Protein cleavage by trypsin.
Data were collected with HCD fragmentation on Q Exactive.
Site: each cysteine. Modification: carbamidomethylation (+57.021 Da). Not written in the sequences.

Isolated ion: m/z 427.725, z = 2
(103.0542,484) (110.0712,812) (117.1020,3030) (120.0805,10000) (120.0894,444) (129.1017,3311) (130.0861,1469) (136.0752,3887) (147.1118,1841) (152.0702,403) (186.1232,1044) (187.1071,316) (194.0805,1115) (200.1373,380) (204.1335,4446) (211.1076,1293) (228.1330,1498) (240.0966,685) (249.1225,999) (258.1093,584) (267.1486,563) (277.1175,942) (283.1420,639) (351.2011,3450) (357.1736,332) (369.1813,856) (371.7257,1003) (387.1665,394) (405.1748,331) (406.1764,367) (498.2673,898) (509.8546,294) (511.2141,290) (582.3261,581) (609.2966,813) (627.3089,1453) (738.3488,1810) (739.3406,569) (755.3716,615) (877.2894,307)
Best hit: VQEFFGK
Chance of being right: 99%
Elemental formula: C41H59N9O11 | Monoisotopic mass: 853.4334 Da | Explained intensity: 73% | Cleavages seen: 6 of 6 | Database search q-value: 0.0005 | Precursor neutral mass: 853.435 Da
Matched peaks:
147.1118 → y1
204.1335 → y2
351.2011 → y3
498.2673 → y4
627.3089 → y5
755.3716 → y6
228.1330 → b2
357.1736 → b3
129.1017 → y1-H2O
130.0861 → y1-NH3
186.1232 → y2-H2O
187.1071 → y2-NH3
609.2966 → y5-H2O
738.3488 → y6-NH3
369.1813 → y6-H2O^2+
211.1076 → b2-NH3
200.1373 → a2
240.0966 → int. QE-H2O
249.1225 → int. EF-CO
258.1093 → int. QE
277.1175 → int. EF
387.1665 → int. QEF-H2O
405.1748 → int. QEF
120.0805 → imm F